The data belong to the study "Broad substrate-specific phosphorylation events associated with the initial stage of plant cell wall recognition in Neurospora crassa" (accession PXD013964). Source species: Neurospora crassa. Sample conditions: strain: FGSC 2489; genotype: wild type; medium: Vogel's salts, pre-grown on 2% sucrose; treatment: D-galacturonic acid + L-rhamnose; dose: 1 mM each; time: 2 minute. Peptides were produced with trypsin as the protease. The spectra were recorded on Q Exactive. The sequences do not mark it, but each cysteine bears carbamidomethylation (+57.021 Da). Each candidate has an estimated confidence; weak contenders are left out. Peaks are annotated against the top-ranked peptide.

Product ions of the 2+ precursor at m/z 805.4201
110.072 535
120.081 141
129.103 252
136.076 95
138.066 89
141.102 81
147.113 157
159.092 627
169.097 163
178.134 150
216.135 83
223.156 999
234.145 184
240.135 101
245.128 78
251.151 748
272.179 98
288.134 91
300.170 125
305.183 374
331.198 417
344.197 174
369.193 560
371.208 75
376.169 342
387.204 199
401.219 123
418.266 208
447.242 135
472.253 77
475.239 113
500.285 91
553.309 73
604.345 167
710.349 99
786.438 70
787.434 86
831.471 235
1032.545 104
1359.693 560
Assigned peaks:
| m/z | ion |
|---|---|
| 110.072 | Imm-H |
| 136.076 | Imm-Y |
| 223.156 | a2 |
| 251.151 | b2 |
| 831.471 | y7 |
| 1032.545 | y9 |
| 1359.693 | y12 |
Candidate: HLPTESNPTPALYR(+14.02)
Est. probability: 35%